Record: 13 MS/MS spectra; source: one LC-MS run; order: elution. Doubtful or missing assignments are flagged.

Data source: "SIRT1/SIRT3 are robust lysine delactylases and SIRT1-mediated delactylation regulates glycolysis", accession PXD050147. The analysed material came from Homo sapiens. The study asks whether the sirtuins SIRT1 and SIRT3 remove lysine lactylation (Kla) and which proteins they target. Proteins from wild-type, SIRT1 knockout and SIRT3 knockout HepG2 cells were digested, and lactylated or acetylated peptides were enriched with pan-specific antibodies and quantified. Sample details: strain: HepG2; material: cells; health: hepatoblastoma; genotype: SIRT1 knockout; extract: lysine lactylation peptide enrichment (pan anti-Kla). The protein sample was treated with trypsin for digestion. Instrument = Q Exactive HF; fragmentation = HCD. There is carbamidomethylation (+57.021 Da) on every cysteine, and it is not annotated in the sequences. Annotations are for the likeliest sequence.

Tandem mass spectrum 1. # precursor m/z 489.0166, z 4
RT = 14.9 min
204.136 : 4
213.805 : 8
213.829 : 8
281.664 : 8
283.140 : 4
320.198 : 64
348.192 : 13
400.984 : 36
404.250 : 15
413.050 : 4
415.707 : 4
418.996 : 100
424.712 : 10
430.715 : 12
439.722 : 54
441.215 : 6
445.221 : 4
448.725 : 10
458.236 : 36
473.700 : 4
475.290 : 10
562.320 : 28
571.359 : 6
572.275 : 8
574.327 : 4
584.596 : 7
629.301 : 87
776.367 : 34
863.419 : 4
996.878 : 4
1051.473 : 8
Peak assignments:
ion	m/z
y2	204.136
y5++	281.664
y3	404.250
y4	475.290
y5	562.320
Best match: IKPAATSHVEGSGGVSAK(lac)GK
Confidence: 40%

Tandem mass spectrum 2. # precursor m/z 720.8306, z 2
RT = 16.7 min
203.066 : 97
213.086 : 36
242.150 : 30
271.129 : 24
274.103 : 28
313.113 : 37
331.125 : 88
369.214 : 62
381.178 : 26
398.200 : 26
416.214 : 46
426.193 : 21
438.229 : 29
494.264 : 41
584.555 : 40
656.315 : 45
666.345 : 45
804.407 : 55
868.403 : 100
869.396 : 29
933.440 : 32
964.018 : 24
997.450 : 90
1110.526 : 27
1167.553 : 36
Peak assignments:
ion	m/z
b2	203.066
internal-AGL	242.150
b3	274.103
b4-H2O	313.113
b4	331.125
b5-H2O	426.193
y3	494.264
y5	666.345
y7-CH4SO	804.407
y7	868.403
y8	997.450
y9	1110.526
y10	1167.553
Best match: SDAGLESDTAM(ox)K(lac)K
Confidence: 75%

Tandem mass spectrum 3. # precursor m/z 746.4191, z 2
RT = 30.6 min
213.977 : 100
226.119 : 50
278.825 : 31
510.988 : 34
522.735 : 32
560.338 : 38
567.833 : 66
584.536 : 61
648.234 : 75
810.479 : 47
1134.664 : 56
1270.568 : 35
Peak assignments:
ion	m/z
b3-H2O	226.119
y4	560.338
y9++	567.833
y6	810.479
y9	1134.664
Best match: VSGNPQVHIK(lac)NVK
Confidence: 35%

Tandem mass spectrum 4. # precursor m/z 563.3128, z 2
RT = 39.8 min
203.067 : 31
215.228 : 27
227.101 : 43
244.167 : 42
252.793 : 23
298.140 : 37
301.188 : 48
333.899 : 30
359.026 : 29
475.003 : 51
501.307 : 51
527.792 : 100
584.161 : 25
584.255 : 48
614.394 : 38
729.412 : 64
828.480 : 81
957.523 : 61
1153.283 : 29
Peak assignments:
ion	m/z
internal-PE	227.101
y2	244.167
b3	298.140
y3	301.188
y4	501.307
y9++	527.792
y5	614.394
y6	729.412
y7	828.480
y8	957.523
Best match: APEVDIK(lac)GPK
Confidence: 75%

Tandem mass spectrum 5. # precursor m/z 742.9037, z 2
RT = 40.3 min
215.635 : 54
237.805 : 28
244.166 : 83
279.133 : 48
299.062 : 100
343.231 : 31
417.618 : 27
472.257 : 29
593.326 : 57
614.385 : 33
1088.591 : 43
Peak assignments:
ion	m/z
y2	244.166
y3	343.231
y11++	593.326
y5	614.385
y10	1088.591
Best match: GLEPSQSTAAK(lac)VPK
Confidence: 40%

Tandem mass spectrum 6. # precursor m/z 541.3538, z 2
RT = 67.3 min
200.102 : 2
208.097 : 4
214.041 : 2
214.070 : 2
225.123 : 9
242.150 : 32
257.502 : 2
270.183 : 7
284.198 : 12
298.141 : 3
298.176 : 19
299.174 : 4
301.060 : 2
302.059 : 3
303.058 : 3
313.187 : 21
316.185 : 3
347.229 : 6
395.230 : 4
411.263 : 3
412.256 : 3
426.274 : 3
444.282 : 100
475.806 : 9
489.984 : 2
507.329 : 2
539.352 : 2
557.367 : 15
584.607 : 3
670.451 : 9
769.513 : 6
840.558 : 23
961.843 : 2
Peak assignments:
ion	m/z
internal-QA	200.102
b2-NH3	225.123
b2	242.150
internal-PK(lac)-CO	270.183
internal-AVL	284.198
internal-PK(lac)	298.176
internal-QAV	299.174
b3	313.187
y2	347.229
b4-NH3	395.230
internal-LPK(lac)	411.263
b4	412.256
y3-H2O	426.274
y3	444.282
b5-H2O	507.329
y4-H2O	539.352
y4	557.367
y5	670.451
y6	769.513
y7	840.558
Best match: IQAVLLPK(lac)K
Confidence: 85%
Modified residues: lactylation on K8
Share of listed intensity explained: 88%
Bonds covered: 6 of 8
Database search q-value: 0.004
Specificity: one end was not made by the enzyme

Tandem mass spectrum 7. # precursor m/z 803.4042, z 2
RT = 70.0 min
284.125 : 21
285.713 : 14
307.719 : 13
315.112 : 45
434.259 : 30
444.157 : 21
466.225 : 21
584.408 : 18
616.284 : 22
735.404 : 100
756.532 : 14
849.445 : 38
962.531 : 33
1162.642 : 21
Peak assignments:
ion	m/z
internal-PGE	284.125
b3	315.112
y3	434.259
b4	444.157
y6	735.404
y7	849.445
y8	962.531
y10	1162.642
Best match: CPGESLINPGFK(lac)SK
Confidence: 35%

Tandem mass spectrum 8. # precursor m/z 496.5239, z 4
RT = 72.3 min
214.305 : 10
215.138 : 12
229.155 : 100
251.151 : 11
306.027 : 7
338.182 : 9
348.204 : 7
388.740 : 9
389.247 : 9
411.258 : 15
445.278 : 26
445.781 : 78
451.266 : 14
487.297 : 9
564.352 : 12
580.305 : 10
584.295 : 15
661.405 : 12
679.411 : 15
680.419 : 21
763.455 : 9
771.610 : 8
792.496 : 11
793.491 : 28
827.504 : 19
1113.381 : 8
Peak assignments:
ion	m/z
b2	338.182
y3	389.247
b3	451.266
b4	580.305
y7	827.504
Best match: K(lac)HLEINPDHPIVETLR
Confidence: 40%

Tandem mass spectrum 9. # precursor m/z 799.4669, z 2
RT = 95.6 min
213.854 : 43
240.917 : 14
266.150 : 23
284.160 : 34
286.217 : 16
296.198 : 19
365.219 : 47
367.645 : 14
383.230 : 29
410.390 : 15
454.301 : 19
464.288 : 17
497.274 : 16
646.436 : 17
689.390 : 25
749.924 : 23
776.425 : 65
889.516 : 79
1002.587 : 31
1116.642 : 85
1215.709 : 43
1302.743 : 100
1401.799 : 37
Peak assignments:
ion	m/z
internal-PVS-H2O	266.150
internal-PVS	284.160
b3	296.198
b4-H2O	365.219
b4	383.230
b5-H2O	464.288
internal-PVSVN	497.274
y5	689.390
y13++	749.924
y6	776.425
y7	889.516
y8	1002.587
y9	1116.642
y10	1215.709
y11	1302.743
y12	1401.799
Best match: VPVSVNLLSK(lac)NLSR
Confidence: 75%

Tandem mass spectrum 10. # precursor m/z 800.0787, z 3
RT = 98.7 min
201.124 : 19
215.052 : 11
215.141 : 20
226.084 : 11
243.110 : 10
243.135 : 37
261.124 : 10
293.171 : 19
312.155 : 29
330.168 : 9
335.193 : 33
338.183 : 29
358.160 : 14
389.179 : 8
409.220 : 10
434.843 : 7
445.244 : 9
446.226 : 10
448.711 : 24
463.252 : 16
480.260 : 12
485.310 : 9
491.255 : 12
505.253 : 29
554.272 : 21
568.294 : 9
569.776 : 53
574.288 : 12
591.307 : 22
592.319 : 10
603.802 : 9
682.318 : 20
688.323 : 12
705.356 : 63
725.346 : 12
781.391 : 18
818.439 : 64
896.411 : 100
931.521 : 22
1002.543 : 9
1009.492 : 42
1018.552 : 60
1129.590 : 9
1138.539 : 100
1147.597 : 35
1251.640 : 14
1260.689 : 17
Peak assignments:
ion	m/z
internal-SL	201.124
internal-LE-CO	215.141
internal-NQ	243.110
internal-LE	243.135
internal-IES-H2O	312.155
internal-IES	330.168
y3	335.193
b2	338.183
internal-DLE	358.160
b3	409.220
y4-H2O	445.244
y4-NH3	446.226
b8++	448.711
y4	463.252
b4	480.260
b9++	505.253
b10++	569.776
y5-NH3	574.288
y5	591.307
b6	682.318
y6-NH3	688.323
y6	705.356
b13-H2O++	725.346
b7	781.391
y7	818.439
b8	896.411
y8	931.521
b9	1009.492
y9	1018.552
y10-H2O	1129.590
b10	1138.539
y10	1147.597
y11	1260.689
Best match: K(lac)HAASDVDLEIESLLNQQSTK
Confidence: 90%
Modified residues: lactylation on K1
Share of listed intensity explained: 86%
Bonds covered: 16 of 20
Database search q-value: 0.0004

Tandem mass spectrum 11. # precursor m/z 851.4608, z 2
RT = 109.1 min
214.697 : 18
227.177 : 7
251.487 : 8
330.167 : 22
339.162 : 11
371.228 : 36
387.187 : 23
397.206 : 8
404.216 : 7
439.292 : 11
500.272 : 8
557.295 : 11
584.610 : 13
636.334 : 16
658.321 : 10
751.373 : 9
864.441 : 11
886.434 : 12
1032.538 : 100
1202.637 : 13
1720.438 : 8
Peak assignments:
ion	m/z
internal-K(lac)E	330.167
b3	371.228
internal-K(lac)EG	387.187
internal-EGIP	397.206
b4	500.272
b5	557.295
y5	636.334
internal-PALDNF	658.321
y6	751.373
y7	864.441
y9	1032.538
y11	1202.637
Best match: GLK(lac)EGIPALDNFLDK
Confidence: 75%

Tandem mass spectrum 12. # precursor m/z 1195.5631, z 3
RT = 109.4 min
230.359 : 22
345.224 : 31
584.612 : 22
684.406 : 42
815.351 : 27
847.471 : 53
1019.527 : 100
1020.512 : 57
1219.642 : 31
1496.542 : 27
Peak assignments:
ion	m/z
y3	345.224
y6	684.406
b9	815.351
y7	847.471
y9	1019.527
y10	1219.642
Best match: AEGSDVANAVLDGADCIM(ox)LSGETAK(lac)GDYPLEAVR picked at isotope +2
Confidence: 40%

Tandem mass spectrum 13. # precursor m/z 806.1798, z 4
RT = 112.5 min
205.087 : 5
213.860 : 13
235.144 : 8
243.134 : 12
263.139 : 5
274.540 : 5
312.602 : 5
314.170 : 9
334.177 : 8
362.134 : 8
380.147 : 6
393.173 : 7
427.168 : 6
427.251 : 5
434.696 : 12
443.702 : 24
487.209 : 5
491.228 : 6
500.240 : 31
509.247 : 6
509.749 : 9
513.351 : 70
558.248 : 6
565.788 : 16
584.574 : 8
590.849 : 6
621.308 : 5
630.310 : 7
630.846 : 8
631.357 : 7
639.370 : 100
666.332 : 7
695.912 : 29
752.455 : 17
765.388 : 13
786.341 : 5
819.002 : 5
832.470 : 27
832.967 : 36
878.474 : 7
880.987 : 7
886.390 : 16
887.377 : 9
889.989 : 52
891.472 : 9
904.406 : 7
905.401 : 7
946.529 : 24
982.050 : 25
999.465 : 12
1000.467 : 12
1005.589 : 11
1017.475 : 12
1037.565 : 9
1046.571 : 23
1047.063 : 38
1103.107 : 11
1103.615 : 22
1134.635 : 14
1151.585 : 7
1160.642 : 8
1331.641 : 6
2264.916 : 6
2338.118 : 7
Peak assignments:
ion	m/z
internal-LE	243.134
internal-LEA	314.170
b8-H2O++	393.173
b9-H2O++	443.702
b4	487.209
b10-H2O++	500.240
b10++	509.247
y4	513.351
b5	558.248
b11++	565.788
y10++	590.849
b12-H2O++	621.308
b12++	630.310
y11-NH3++	630.846
y16+++	631.357
y11++	639.370
y12++	695.912
y13++	752.455
b8-NH3	786.341
y14++	832.470
y14++ M+1	832.967
y15-H2O++	880.987
b9-H2O	886.390
b9-NH3	887.377
y15++	889.989
b9	904.406
b9 M+1	905.401
y16++	946.529
y17++	982.050
b10-H2O	999.465
b10-NH3	1000.467
b10	1017.475
y18-H2O++	1037.565
y18++	1046.571
y19++	1103.107
y19++ M+1	1103.615
Best match: K(lac)DGNASGTTLLEALDCILPPTRPTDKPLR
Confidence: 60%